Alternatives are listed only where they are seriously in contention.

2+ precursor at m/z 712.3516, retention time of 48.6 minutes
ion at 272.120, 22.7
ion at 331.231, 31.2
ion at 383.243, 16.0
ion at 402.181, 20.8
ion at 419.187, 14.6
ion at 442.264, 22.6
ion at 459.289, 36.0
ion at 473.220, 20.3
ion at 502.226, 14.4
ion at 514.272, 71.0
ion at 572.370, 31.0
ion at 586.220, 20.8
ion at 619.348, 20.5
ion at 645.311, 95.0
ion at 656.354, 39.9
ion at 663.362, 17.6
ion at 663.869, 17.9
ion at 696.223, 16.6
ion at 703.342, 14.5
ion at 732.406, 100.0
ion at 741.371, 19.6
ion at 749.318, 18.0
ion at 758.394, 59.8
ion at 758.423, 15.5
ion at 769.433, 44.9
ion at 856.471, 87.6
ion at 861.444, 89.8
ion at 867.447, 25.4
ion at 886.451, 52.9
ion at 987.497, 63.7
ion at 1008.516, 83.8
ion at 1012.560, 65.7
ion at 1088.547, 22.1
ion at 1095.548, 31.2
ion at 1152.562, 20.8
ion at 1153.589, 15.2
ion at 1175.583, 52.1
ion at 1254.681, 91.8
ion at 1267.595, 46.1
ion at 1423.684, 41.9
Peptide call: TFSTTQLMGNAPR (99%)
PTMs: none; Molecular formula: C60H98N18O20S; Calculated mass: 1422.6925 Da; Share of listed intensity explained: 32%; Bonds covered: 7 of 12; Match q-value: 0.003
Explained peaks:
- y6, 645.311
- y5, 514.272
- y9, 987.497
- y7, 758.394
- y8, 886.451
- y11, 1175.583
- p, 1423.684
- y10, 1088.547
- y7-NH3, 741.371
- b4-H2O, 419.187
- p-H2O++, 703.342

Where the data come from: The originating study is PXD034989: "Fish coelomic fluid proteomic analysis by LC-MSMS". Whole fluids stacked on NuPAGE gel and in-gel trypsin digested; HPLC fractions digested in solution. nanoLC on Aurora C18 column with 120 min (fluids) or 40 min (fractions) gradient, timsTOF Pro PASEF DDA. Protease: trypsin. MS instrument: timsTOF Pro.